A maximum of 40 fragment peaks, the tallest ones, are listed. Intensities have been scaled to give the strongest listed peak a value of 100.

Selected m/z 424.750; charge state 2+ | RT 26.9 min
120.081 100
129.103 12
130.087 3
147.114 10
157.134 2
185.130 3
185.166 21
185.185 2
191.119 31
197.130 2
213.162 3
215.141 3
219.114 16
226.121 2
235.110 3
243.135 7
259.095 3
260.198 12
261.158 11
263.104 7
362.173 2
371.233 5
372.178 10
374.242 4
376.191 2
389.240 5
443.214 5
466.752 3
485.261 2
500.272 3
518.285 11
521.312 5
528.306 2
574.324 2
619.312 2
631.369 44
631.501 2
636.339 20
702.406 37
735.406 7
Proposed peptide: LVDFLNK
Conf.: 0.98
Mods: none | Intensity explained: 50% | Cleavages seen: 6 of 6 | Protein: DUF7744 domain-containing protein (SAMN02745219_00714, A0A1M6CPV5) | Residues: 363-369 | Neutral mass: 847.485 Da | Specificity: one end was not made by the enzyme | Residues the ladder does not order: none
Annotated peaks:
Imm-F	120.081
y1-H2O	129.103
y1-NH3	130.087
y1	147.114
a2	185.166
b2	213.162
internal DF-CO	235.110
y2	261.158
internal DF	263.104
internal VDF	362.173
y3	374.242
internal DFL	376.191
y4	521.312
y5-NH3	619.312
y5	636.339
y6	735.406

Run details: The sample derives from Desulfofundulus sp. TPOSR. Digestion of the proteins employed trypsin. Instrument: Orbitrap Exploris 480; fragmentation: HCD.